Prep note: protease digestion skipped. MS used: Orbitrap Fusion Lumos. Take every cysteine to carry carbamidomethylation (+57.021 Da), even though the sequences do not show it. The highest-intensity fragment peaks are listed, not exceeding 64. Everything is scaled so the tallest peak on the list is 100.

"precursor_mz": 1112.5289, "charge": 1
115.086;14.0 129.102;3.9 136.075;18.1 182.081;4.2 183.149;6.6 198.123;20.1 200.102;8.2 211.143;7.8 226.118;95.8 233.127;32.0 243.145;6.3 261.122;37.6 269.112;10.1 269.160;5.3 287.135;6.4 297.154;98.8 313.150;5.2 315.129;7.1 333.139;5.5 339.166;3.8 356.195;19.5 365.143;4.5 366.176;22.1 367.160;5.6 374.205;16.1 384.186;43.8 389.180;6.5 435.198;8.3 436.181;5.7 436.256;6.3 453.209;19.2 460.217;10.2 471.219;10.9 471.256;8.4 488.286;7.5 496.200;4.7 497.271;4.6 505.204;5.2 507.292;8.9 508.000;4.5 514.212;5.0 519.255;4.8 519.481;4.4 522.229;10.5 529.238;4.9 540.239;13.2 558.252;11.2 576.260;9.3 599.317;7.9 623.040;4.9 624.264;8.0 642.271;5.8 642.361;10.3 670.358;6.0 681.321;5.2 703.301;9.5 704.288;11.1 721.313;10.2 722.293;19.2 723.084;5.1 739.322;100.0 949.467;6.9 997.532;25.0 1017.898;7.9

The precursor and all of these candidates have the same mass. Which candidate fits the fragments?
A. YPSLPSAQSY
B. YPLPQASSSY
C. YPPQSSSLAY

B. The b and y ions that match come to 4 for A, 11 for B and 3 for C.

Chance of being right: 99%
Peaks accounted for: 136.075 -> Imm-Y, 182.081 -> y1+, 233.127 -> a2+, 261.122 -> b2+, 269.112 -> y2+, 287.135 -> int QAS, 297.154 -> int PQA, 333.139 -> int ASSS, 374.205 -> b3+, 384.186 -> int PQAS, 436.256 -> int PLPQ, 471.219 -> int PQASS, 471.256 -> b4+, 496.200 -> y5-H2O+, 507.292 -> int PLPQA, 514.212 -> y5+, 558.252 -> int PQASSS, 599.317 -> b5+, 624.264 -> y6-H2O+, 642.271 -> y6+, 642.361 -> a6+, 670.358 -> b6+, 721.313 -> y7-H2O+, 722.293 -> y7-NH3+, 739.322 -> y7+, 949.467 -> y9+